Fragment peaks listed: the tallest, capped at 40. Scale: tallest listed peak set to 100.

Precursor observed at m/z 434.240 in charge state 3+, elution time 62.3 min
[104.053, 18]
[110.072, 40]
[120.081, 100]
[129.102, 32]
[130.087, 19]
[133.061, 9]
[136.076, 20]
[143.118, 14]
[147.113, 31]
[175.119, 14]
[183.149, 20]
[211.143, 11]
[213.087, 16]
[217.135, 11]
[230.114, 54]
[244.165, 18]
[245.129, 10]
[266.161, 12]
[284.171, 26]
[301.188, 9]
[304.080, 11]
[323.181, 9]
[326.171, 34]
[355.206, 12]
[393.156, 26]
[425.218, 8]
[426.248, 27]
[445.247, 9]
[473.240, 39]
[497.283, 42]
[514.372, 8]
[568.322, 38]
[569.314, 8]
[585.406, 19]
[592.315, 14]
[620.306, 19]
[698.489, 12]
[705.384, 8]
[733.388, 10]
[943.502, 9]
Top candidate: FPIDFLAAAAHK (prob. 0.99)
Backbone bonds with an ion: 10 of 11 | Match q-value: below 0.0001
Ion assignments:
m/z 110.072: immonium H
m/z 120.081: immonium F
m/z 129.102: y1-H2O
m/z 130.087: y1-NH3
m/z 147.113: y1
m/z 183.149: int PI-CO
m/z 211.143: int PI
m/z 217.135: a2
m/z 245.129: b2
m/z 266.161: y2-H2O
m/z 284.171: y2
m/z 326.171: int PID
m/z 355.206: y3
m/z 426.248: y4
m/z 445.247: a4
m/z 473.240: b4
m/z 497.283: y5
m/z 568.322: y6
m/z 592.315: a5
m/z 620.306: b5
m/z 733.388: b6
m/z 943.502: y9

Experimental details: This one is from Maribacter sp. MAR_2009_72. Recorded for this sample: strain: MAR_2009_72 (DSM 29384); material: cells; medium: HaHa_100V with 0.3 g/L casamino acids; treatment: galactose; dose: 2 g/L; time: harvest at OD600 0.25. Proteolysis was carried out with trypsin. Fragment spectra were generated by HCD and measured on Q Exactive HF.